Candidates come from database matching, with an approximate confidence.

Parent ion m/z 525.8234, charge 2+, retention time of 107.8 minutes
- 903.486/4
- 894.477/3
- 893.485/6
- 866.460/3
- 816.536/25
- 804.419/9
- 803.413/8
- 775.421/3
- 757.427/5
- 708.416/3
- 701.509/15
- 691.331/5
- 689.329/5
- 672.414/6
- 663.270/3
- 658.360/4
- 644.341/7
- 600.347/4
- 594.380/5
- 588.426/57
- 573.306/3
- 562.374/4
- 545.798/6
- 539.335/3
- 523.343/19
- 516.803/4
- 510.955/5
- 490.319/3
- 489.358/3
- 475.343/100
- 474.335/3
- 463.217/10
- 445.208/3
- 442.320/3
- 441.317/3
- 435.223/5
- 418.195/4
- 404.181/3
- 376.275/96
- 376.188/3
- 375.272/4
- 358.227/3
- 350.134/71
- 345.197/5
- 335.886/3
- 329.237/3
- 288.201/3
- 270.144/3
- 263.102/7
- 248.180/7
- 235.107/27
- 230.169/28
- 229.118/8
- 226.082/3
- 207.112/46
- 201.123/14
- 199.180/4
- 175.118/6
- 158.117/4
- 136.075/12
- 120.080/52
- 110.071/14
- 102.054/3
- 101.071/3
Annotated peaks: 376.275: y1+, 475.343: y2+, 588.426: y3+, 701.509: y4+, 816.536: y5+, 235.107: b2+, 350.134: b3+, 463.217: b4+, 445.208: b4-H2O+, 207.112: a2+, 435.223: a4+, 201.123: int(DL-CO), 229.118: int(DL), 263.102: int(FD), 376.188: int(FDL), 120.080: immonium F, 230.169: cleaved tag
Candidate: SFDLLVK[TMT6plex] (prob. 0.95)
Monoisotopic mass: 1049.6324 Da
Mass error: -0.1 ppm
Cleavages seen: 5 of 6
Protein match: Calcyclin-binding protein (CACYBP, A0ABI7WFD6)
Residues whose order the peaks leave open: S1-F2

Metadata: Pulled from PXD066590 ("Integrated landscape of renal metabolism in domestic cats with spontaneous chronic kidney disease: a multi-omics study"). organism=Felis catus. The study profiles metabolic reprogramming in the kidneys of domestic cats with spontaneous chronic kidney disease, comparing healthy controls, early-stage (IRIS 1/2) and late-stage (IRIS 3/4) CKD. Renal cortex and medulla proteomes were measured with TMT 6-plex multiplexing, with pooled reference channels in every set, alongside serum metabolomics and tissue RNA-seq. Recorded for this sample: material: kidney cortex. Digest: trypsin. These spectra were measured on Orbitrap Fusion Lumos.